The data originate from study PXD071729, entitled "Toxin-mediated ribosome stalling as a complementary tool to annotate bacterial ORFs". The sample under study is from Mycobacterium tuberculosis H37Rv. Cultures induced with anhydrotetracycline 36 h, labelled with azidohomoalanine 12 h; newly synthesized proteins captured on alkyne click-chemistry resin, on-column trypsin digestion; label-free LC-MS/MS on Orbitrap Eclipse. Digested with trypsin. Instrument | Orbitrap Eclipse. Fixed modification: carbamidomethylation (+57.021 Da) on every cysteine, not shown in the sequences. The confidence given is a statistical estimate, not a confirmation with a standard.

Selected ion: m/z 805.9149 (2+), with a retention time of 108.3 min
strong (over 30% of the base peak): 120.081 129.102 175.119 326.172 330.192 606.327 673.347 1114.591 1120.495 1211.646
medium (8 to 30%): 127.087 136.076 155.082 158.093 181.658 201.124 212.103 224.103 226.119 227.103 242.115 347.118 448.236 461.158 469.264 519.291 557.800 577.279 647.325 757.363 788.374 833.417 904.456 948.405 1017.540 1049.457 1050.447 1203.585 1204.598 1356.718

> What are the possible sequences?
#1 TGPGSPPLAWTELER - confident, 99%

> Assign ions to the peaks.
175.119 y1, 833.417 y6, 904.456 y7, 1017.540 y8, 1114.591 y9, 557.800 y9 2+, 1211.646 y10, 606.327 y10 2+, 158.093 y1-NH3, 212.103 int. GPG, 224.103 int. PGS-H2O, 242.115 int. PGS